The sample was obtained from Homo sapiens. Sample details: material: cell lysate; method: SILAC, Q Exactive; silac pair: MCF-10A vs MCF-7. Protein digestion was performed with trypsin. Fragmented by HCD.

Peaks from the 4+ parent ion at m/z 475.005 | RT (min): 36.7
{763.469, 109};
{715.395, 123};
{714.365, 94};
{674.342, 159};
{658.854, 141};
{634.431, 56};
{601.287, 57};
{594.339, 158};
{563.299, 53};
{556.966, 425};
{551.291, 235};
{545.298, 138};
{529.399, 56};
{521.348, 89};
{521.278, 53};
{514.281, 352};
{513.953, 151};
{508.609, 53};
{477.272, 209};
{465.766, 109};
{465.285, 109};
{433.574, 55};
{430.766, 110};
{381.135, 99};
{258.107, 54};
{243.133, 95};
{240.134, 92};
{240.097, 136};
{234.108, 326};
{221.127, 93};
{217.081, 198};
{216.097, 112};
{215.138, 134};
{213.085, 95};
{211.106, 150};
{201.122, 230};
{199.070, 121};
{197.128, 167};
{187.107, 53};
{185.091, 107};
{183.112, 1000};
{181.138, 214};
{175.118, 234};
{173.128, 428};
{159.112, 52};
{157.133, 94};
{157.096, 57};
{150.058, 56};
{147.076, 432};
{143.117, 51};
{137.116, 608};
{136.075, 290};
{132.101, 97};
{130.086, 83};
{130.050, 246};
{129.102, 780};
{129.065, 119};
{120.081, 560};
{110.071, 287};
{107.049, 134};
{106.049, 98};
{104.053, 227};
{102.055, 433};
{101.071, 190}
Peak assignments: 175.118 (y1 +R); 545.298 (y4 +LQE); 674.342 (y5 +E); 465.766 (y7++ +KK); 594.339 (y9++ +KE); 658.854 (y10++ +E); 715.395 (y11++ +L); 477.272 (y11+++); 211.106 (b2 +[-17.0265]-QV); 521.278 (y8-H2O++); 183.112 (a2); 101.071 (imm(Q)); 102.055 (imm(E))
Call: [-17.0265]-QVEQLEKEKKELQER
Chance of being right: 99%
Molecular formula: C81H137N23O29
Theoretical neutral mass: 1895.9953 Da
Explained intensity: 26%
Bonds covered: 8 of 14
Organism: Homo sapiens